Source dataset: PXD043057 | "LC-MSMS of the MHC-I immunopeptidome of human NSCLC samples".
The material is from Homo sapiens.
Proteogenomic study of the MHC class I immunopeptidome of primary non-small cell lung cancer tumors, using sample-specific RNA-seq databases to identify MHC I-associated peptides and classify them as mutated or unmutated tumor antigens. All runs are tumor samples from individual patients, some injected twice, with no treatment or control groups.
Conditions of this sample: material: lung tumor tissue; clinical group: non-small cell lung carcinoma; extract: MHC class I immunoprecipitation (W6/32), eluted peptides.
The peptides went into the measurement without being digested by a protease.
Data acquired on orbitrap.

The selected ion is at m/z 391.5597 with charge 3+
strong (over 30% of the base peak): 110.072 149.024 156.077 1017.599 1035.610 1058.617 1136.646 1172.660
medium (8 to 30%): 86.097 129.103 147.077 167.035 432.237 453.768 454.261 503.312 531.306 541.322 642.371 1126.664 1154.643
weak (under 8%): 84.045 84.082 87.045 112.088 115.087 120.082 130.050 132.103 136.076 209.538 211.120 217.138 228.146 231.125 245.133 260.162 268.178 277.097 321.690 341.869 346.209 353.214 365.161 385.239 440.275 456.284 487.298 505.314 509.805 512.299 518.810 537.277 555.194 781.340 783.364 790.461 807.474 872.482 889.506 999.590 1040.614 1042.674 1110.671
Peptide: ARFGVTTRKH - 0.99
PTMs: none
Elemental formula: C51H85N19O13
Precursor error: -0.1 ppm
Share of listed intensity explained: 38%
Bond coverage: 7 of 9
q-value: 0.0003
Source protein: Rabankyrin-5 (ANKFY1, Q9P2R3)
Position in protein: 1115-1124
Organism: Homo sapiens
Fragment matches:
b9+	1017.60
y1+	156.08
imm(H)	110.07
b4+	432.24
a5+	503.31
y5+	642.37
b5+	531.31
y4+	541.32
imm(F)	120.08
imm(K-NH3)	84.08
b9-H2O+	999.59
b2-NH3+	211.12
internal-TTRK	487.30
b8+	889.51
y5++	321.69
b2+	228.15
imm(R-NH3)	112.09
b8-NH3+	872.48
y3+	440.28